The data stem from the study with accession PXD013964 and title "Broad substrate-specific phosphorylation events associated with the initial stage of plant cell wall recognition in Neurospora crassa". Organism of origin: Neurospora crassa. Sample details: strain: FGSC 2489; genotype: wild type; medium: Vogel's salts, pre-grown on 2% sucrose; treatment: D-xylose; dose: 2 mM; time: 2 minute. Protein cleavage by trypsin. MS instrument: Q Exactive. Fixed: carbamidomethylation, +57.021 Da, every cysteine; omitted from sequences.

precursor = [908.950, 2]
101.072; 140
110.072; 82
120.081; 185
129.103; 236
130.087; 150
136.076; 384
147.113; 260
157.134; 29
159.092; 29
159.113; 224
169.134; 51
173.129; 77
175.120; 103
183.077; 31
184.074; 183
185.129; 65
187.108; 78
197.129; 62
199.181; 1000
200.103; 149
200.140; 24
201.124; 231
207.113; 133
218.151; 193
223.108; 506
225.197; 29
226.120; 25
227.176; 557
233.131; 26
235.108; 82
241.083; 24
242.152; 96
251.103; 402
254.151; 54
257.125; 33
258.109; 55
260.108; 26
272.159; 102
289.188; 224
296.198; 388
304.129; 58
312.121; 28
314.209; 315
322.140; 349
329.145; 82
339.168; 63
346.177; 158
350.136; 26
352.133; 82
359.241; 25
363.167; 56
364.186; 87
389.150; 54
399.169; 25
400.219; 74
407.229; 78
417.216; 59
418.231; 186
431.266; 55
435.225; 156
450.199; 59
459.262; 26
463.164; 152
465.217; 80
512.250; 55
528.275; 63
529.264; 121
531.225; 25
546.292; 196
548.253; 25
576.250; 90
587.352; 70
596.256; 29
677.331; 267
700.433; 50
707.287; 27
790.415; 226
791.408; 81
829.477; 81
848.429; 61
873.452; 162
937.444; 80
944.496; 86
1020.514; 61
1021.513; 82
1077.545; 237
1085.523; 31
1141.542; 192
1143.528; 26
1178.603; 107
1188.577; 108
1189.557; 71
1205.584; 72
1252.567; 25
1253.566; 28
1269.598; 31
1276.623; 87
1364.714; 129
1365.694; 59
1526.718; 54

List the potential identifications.
IISYAQGFM[Oxidation]LMQEAAK
Probability correct: 99%

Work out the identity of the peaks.
Imm-Q = 101.072 | Imm-F = 120.081 | y1-H2O = 129.103 | y1-NH3 = 130.087 | Imm-Y = 136.076 | y1 = 147.113 | a2 = 199.181 | int(AQ) = 200.103 | y2-H2O = 200.140 | y2-NH3 = 201.124 | int(YA-CO) = 207.113 | y2 = 218.151 | int(SY-CO) = 223.108 | b2 = 227.176 | int(YA) = 235.108 | int(SY) = 251.103 | int(AQG) = 257.125 | int(QE) = 258.109 | int(MQ) = 260.108 | y3-NH3 = 272.159 | y3 = 289.188 | b3-H2O = 296.198 | int(SYA-H2O) = 304.129 | b3 = 314.209 | int(SYA) = 322.140 | int(QEA) = 329.145 | int(ISY-H2O) = 346.177 | int(GFM[Oxidation]) = 352.133 | int(YAQ) = 363.167 | int(ISY) = 364.186 | int(MQE) = 389.150 | y4-H2O = 400.219 | y4 = 418.231 | int(ISYA) = 435.225 | int(SYAQ) = 450.199 | b4-H2O = 459.262 | int(GFM[Oxidation]L) = 465.217 | y5-H2O = 528.275 | y5-NH3 = 529.264 | y5 = 546.292 | y6 = 677.331 | y7 = 790.415 | y8-CH4SO = 873.452 | y8 = 937.444 | y10-CH4SO = 1077.545 | y10 = 1141.542 | y11-NH3 = 1252.567 | y11-NH3 iso1 = 1253.566 | y11 = 1269.598

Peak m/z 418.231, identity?
m/z 418.231 is labelled y4, which refers to the last 4 residues (EAAK), charge 1+.

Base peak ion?
The ion at m/z 199.181 is a2, corresponding to the first 2 residues (II), charge 1+, minus CO.

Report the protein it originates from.
6-phosphogluconate dehydrogenase, decarboxylating (ppm-2, Q7SFZ4), residues 334 to 349.

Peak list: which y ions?
y1, y2, y3, y4, y5, y6, y7, y8, y10 and y11.